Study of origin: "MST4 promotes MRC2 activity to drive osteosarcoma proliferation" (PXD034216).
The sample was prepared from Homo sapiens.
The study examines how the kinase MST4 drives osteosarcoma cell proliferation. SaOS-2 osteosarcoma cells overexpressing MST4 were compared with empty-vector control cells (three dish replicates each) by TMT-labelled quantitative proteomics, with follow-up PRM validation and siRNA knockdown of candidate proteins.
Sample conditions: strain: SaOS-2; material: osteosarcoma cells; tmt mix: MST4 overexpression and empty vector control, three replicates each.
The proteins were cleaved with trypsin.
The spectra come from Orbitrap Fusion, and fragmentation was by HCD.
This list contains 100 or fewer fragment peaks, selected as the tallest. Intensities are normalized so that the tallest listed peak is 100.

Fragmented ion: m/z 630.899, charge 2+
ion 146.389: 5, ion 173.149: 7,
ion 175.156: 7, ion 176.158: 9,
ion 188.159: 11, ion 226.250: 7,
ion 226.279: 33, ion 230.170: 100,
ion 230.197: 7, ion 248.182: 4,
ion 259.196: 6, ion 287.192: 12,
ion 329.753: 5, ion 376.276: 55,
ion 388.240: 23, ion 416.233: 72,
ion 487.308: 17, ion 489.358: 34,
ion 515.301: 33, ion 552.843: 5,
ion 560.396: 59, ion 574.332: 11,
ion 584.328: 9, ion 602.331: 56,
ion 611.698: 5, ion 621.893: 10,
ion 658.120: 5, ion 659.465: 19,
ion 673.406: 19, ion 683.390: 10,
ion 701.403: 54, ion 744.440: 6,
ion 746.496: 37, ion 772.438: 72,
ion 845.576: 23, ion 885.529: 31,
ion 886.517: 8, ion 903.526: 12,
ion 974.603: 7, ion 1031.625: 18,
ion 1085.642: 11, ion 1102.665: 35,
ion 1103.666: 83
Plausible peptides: {"[TMT6plex]-GEVSVALK[TMT6plex]": "near certain, 99%"}
Modifications: a TMT 6/10/11-plex tag on the N-terminus and a TMT 6/10/11-plex tag on K8
Calculated monoisotopic mass: 1259.7855 Da
Explained intensity: 71%
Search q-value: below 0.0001
Organism: Homo sapiens
Stretches of unproven order: none
Assignments: 230.170 (intact tag), 259.196 (a1), 287.192 (b1), 376.276 (y1), 388.240 (a2), 416.233 (b2), 487.308 (a3), 489.358 (y2), 515.301 (b3), 560.396 (y3), 584.328 (b4-18), 602.331 (b4), 621.893 (precursor-18^2+), 659.465 (y4), 673.406 (a5), 683.390 (b5-18), 701.403 (b5), 744.440 (a6), 746.496 (y5), 772.438 (b6), 885.529 (b7), 974.603 (y7)